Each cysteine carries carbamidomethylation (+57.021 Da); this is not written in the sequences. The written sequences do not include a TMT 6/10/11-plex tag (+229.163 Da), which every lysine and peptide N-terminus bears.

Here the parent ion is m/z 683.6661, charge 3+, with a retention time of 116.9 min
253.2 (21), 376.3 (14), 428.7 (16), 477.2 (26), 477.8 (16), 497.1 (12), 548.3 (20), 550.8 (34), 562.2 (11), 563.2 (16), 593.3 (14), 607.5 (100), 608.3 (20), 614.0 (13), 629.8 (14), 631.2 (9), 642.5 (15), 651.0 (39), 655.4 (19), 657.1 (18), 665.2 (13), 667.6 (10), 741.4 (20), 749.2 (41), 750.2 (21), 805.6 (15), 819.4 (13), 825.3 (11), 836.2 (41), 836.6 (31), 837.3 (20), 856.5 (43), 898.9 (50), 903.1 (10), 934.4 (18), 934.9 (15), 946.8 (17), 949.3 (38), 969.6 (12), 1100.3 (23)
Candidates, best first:
* VNAINDPFISADYM(+15.99)AY, strong
Chemical formula: C90[13C]4H138N19[15N]O29S; Calculated mass: 2047.9764 Da; Error: +0.0 ppm; Intensity explained: 54%; Termini: one end was not made by the enzyme; Order not shown by the fragments: V1-N5, P7-F8, A11-D12
Interpreted peaks: 607.5: b9(2+); 898.9: b14(2+); 856.5: b6; 836.2: y7; 749.2: y6; 651.0: b10(2+); 949.3: y8; 550.8: b8(2+); 750.2: y6+i; 253.2: y2; 741.4: b5; 934.4: b15(2+); 563.2: y4; 825.3: b13(2+)

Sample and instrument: This one is from Paulinella chromatophora. Recorded for this sample: material: cells; channels: 10 differential centrifugation fractions plus whole cell lysate. Protein cleavage by trypsin. Instrument: Orbitrap Fusion Lumos (fragmentation by CID). Fragment tolerance: 0.5 m/z.